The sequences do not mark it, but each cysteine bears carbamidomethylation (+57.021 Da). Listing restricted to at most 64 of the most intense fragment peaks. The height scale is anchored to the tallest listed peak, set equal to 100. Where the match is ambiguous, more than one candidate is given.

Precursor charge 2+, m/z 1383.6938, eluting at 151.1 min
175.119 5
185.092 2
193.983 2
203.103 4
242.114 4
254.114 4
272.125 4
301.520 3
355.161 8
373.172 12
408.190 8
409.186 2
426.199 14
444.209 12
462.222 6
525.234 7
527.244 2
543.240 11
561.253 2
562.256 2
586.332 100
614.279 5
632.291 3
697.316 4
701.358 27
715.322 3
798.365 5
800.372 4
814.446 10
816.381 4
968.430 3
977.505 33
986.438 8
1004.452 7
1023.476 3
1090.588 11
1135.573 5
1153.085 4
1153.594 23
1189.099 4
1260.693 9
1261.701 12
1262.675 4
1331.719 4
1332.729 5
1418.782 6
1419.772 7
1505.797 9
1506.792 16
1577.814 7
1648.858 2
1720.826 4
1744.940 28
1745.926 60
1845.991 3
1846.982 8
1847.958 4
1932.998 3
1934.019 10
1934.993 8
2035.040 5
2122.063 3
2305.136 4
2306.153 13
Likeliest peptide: TTSTAPSSTSTPAASSAGLIYIDPSNLR [0.99]
Elemental formula: C117H192N32O45 | Theoretical neutral mass: 2765.3719 Da | Error: +0.4 ppm | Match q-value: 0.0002 | Source protein: E3 ubiquitin-protein ligase UBR5 (UBR5, A0A8V0YDJ7) | Location: 1735-1762 | Organism: Gallus gallus | Observed mass: 2765.373 Da | Order taken from the database: S3-A5, P6-T9, P12-A14, G18-L19, P24-L27
Fragment annotation: y1 (175.119) | y5 (586.332) | y6 (701.358) | y7 (814.446) | y8 (977.505) | y9 (1090.588) | y11 (1260.693) | y12 (1331.719) | y13 (1418.782) | y14 (1505.797) | y17 (1744.940) | y18 (1845.991) | y19 (1932.998) | y23 (2305.136) | y23(2+) (1153.085) | b2 (203.103) | b5 (462.222) | b2-H2O (185.092) | b3-H2O (272.125) | b4-H2O (373.172) | b5-H2O (444.209) | b8-H2O (715.322) | b9-H2O (816.381) | b11-H2O (1004.452) | internal PSSTST (561.253) | y11 isotope (1261.701) | y12 isotope (1332.729) | y14 isotope (1506.792)

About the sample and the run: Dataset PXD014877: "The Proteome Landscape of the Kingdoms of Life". Conditions of this sample: organism: Gallus gallus; fraction: high-pH fraction 7. Proteins were subjected to digestion with trypsin. Spectra were recorded on Q Exactive using HCD fragmentation.